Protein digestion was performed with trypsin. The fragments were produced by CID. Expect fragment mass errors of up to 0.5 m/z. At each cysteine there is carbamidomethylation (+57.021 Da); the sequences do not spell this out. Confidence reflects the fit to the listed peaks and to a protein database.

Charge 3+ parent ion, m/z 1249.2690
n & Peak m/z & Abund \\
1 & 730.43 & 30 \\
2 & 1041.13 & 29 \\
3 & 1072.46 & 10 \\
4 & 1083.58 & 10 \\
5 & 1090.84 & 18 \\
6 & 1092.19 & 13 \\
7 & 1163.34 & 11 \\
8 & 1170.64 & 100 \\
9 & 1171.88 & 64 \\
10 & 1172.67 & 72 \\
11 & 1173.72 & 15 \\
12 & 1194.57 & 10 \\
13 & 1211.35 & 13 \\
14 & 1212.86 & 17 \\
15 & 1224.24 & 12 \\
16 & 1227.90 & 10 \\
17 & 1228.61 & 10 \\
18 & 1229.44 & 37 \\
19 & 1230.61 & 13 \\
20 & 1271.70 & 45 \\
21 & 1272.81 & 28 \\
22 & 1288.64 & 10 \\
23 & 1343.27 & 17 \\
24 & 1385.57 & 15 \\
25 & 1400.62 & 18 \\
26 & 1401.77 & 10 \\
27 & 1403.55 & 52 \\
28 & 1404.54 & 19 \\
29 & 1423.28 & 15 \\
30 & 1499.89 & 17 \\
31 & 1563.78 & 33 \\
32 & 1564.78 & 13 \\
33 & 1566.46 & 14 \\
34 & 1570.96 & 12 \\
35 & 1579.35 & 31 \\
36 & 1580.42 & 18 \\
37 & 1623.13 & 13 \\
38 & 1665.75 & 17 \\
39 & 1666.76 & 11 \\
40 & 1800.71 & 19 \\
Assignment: IASETSPGSACSVGVYVNCGSVYETPETLGATQLLK
Match probability: 0.90
Modified residues: only the fixed ones
Chemical formula: C160H257N41O58S2
Theoretical neutral mass: 3744.7863 Da
Share of listed intensity explained: 65%
Bond coverage: 12 of 35
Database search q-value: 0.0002
Ion assignments: y7 at 730.43 | y19(2+) at 1041.13 | y20(2+) at 1090.84 | b22(2+) at 1092.19 | y11 at 1170.64 | b13-H2O or b24-H2O(2+) at 1229.44 | y12 at 1271.70 | y12 13C at 1272.81 | b25(2+) at 1288.64 | y25(2+) at 1343.27 | b15-H2O at 1385.57 | y13 at 1400.62 | b15 at 1403.55 | b15 13C at 1404.54 | y26(2+) at 1423.28 | b29-H2O(2+) at 1499.89 | y14 at 1563.78 | y14 13C at 1564.78 | y30(2+) at 1579.35 | b32(2+) or y31(2+) at 1623.13 | b17 at 1665.75 | b17 13C at 1666.76 | b35(2+) at 1800.71